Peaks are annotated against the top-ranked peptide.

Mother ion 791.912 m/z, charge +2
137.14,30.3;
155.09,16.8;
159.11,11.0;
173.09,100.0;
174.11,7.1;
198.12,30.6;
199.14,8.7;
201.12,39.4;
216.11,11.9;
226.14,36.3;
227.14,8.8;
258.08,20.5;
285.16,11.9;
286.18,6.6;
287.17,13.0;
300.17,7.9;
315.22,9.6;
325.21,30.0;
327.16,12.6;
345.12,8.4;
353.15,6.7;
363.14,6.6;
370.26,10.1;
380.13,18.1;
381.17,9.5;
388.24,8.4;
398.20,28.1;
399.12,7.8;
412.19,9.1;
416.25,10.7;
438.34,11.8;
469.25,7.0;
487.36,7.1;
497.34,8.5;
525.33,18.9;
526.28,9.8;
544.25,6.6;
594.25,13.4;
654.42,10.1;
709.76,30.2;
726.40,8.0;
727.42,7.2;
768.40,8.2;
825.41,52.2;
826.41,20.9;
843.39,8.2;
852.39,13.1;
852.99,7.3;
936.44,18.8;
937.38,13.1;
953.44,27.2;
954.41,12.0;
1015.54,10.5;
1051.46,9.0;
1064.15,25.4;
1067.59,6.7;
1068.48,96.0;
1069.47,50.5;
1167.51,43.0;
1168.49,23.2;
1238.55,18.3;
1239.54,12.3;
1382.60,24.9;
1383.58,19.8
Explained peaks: 137.14 -> y1-H2O, 155.09 -> y1, 173.09 -> a2, 201.12 -> b2, 226.14 -> y2, 258.08 -> b3, 325.21 -> y3, 327.16 -> b4-H2O, 345.12 -> b4, 388.24 -> a5, 398.20 -> b5-H2O, 416.25 -> b5, 438.34 -> y4, 487.36 -> a6, 497.34 -> b6-H2O, 525.33 -> y5, 654.42 -> y6, 768.40 -> y7, 825.41 -> y8, 826.41 -> y8 isotope, 936.44 -> y9-NH3, 937.38 -> y9-NH3 isotope, 953.44 -> y9, 954.41 -> y9 isotope, 1051.46 -> y10-NH3, 1068.48 -> y10, 1069.47 -> y10 isotope, 1167.51 -> y11, 1168.49 -> y11 isotope, 1238.55 -> y12, 1239.54 -> y12 isotope, 1382.60 -> y14, 1383.58 -> y14 isotope
First choice: SIGSAVDQGNESIVAK(+8.01)
Match probability: 0.99
Formula: C59[13C]6H111N17[15N]2O26 | Intensity explained: 71% | Measured neutral mass: 1581.809 Da | Residues the ladder does not order: S1-I2

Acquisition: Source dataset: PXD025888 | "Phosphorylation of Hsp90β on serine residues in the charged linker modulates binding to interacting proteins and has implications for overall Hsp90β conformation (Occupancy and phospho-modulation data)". This one is from Homo sapiens. Acquisition instrument: Orbitrap Fusion. The fragment scans are low resolution (about ±0.5 m/z).